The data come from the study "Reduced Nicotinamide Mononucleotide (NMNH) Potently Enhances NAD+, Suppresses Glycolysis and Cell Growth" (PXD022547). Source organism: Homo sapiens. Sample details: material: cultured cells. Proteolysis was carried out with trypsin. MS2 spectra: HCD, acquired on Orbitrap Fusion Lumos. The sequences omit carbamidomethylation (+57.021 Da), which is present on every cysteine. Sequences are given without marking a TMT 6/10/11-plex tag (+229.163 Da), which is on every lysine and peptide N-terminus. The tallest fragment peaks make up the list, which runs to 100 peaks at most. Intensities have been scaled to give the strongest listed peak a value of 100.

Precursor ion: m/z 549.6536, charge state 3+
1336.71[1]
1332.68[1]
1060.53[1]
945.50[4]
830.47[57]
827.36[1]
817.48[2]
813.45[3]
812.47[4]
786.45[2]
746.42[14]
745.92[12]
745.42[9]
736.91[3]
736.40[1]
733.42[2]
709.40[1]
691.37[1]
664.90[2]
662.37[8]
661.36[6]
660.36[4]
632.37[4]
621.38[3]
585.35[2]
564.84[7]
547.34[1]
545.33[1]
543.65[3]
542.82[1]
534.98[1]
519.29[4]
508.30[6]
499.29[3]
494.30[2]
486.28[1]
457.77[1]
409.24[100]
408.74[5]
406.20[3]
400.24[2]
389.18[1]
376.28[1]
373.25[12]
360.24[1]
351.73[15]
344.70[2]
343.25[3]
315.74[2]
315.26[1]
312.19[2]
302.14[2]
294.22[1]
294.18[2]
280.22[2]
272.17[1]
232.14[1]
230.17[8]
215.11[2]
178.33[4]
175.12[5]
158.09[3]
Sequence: KDDPTLLSSGR [0.99]
Chemical formula: C65[13C]8H125N17[15N]2O23; Error: -0.9 ppm; Backbone bonds with an ion: 10 of 10; Protein: Protein-L-isoaspartate(D-aspartate) O-methyltransferase (PCMT1, P22061); Protein's organism: Homo sapiens; Neutral mass: 1645.939 Da
Labelled peaks: 158.09 is y1-NH3+, 175.12 is y1+, 215.11 is y2-NH3+, 230.17 is cleaved tag, 232.14 is y2+, 294.18 is internal-PTL-H2O, 294.22 is b1++, 302.14 is y3-NH3+, 312.19 is internal-PTL, 351.73 is b2++, 389.18 is y4-NH3+, 400.24 is b3-H2O++, 406.20 is y4+, 409.24 is b3++, 457.77 is b4++, 499.29 is b5-H2O++, 508.30 is b5++, 519.29 is y5+, 543.65 is precursor-H2O+++, 564.84 is b6++, 621.38 is b7++, 632.37 is y6+, 664.90 is b8++, 733.42 is y7+, 812.47 is y8-H2O+, 813.45 is y8-NH3+, 817.48 is b3+, 830.47 is y8+, 945.50 is y9+, 1060.53 is y10+